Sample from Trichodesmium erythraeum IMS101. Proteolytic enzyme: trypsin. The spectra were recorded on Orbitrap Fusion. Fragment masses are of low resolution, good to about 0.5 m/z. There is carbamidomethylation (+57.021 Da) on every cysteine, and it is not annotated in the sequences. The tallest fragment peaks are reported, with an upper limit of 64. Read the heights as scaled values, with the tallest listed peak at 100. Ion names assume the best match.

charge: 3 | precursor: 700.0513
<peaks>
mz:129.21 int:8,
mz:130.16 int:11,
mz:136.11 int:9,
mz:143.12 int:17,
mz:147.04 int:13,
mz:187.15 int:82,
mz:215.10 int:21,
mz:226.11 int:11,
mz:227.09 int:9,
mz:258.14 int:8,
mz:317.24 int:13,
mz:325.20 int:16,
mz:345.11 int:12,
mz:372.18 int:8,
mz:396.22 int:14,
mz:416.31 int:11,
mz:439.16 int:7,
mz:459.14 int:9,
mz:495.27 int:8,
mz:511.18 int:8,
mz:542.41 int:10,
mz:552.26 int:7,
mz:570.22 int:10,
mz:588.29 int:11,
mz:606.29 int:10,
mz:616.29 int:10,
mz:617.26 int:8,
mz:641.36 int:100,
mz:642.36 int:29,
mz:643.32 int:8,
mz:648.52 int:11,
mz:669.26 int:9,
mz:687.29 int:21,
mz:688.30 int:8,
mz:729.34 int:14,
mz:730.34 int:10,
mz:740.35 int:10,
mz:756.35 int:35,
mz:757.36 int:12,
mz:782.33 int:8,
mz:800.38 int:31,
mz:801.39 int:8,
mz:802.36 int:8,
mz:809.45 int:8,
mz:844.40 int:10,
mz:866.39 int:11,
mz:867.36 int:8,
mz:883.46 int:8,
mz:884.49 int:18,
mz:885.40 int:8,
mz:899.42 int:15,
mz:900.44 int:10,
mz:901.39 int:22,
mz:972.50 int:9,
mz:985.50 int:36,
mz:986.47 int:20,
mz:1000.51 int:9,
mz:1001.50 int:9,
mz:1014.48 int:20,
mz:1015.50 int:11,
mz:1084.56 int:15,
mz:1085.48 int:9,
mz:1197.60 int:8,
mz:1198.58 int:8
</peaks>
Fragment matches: y(1) +K = 147.04 | y(3) +AV = 317.24 | y(4) +V = 416.31 | y(6) +PQ = 641.36 | y(7) +D = 756.35 | y(8) +Q = 884.49 | y(9) +T = 985.50 | y(10) +V = 1084.56 | b(2) +TI = 215.10 | b(8) = 802.36 | b(9) +V = 901.39 | b(10) +L = 1014.48 | b(14)^2 = 729.34 | y(1)-H2O = 129.21 | y(8)-H2O = 866.39 | b(9)-H2O = 883.46 | a(2) = 187.15 | a(3) = 258.14 | y(6)+i = 642.36 | y(7)+i = 757.36 | y(8)+i = 885.40 | y(9)+i = 986.47 | b(10)+i = 1015.50 | y(10)+i = 1085.48
Proposed sequence: TIAN(deam)GKSEVLVTQDPQVAVK
Reliability: fair, 75%
Also possible: anything else [speculative, 25%]